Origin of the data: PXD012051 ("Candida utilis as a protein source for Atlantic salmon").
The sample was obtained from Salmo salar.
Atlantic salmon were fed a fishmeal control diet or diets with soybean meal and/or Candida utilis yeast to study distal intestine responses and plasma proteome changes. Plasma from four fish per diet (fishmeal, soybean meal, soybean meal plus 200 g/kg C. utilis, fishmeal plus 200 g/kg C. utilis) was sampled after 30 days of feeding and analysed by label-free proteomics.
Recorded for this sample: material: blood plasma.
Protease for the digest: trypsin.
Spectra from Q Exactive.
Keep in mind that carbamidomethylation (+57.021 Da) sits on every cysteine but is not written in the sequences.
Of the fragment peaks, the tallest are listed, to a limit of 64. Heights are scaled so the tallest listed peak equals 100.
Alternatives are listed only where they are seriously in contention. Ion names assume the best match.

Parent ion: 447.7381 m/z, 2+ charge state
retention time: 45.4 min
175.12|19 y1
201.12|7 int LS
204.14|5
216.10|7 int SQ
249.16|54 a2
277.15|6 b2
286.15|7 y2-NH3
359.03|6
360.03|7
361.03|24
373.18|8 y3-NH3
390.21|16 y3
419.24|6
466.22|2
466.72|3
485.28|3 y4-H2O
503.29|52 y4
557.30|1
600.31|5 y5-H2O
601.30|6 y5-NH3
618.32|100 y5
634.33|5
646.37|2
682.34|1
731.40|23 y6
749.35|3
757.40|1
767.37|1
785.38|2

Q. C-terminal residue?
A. Arginine [R].

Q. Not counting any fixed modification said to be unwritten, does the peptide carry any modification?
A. No modification to report.

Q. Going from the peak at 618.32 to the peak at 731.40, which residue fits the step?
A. Between the peaks lies a gap of 113.08, matching leucine or isoleucine (L/I), for which the residue mass is 113.08.

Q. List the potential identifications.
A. YLDLSQR
Est. probability: 99%
Runners-up: none